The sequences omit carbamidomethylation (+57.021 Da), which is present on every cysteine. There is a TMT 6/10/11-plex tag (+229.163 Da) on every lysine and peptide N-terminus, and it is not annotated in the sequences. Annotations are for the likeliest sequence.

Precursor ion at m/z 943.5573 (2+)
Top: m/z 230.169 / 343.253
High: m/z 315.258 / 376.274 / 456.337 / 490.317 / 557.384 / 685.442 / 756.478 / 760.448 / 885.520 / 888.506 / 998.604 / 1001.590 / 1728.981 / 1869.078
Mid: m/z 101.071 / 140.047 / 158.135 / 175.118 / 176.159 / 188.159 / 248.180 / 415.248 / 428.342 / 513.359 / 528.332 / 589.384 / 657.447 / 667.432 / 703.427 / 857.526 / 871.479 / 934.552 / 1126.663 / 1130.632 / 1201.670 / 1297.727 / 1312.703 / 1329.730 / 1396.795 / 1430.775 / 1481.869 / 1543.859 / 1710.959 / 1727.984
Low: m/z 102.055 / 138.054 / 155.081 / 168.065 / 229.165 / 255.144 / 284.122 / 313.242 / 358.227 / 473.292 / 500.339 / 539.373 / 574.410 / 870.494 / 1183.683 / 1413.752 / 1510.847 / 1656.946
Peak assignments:
101.071 → immonium Q
102.055 → immonium E
230.169 → intact tag
315.258 → a1
343.253 → b1
376.274 → y1
428.342 → a2
456.337 → b2
473.292 → y2-NH3
490.317 → y2
539.373 → b3-H2O
557.384 → b3
589.384 → y3
657.447 → a4
667.432 → b4-H2O
685.442 → b4
703.427 → y4
756.478 → b5
760.448 → y5
857.526 → a6
871.479 → y6-NH3
885.520 → b6
888.506 → y6
934.552 → prec-H2O++
998.604 → b7
1001.590 → y7
1126.663 → b8
1130.632 → y8
1183.683 → b9
1201.670 → y9
1297.727 → b10
1312.703 → y10-NH3
1329.730 → y10
1396.795 → b11
1413.752 → y11-NH3
1430.775 → y11
1510.847 → b12
1543.859 → y12
Hits:
#1 LLTQAEIQGNVNK (prob. 0.99)
Monoisotopic mass: 1885.1039 Da
Share of listed intensity explained: 77%
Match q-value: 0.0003
Protein: Calponin-homology (CH) domain-containing protein (NEMVEDRAFT_v1g136666, A7SXE6)
Protein positions: 267-279
Neutral mass: 1885.100 Da
Stretches of unproven order: none

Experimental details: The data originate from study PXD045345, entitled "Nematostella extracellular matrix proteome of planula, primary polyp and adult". This sample is of Nematostella vectensis origin. Sample details: material: decellularized mesoglea (extracellular matrix). Protein digestion was performed with trypsin. The peptides were measured on Q Exactive.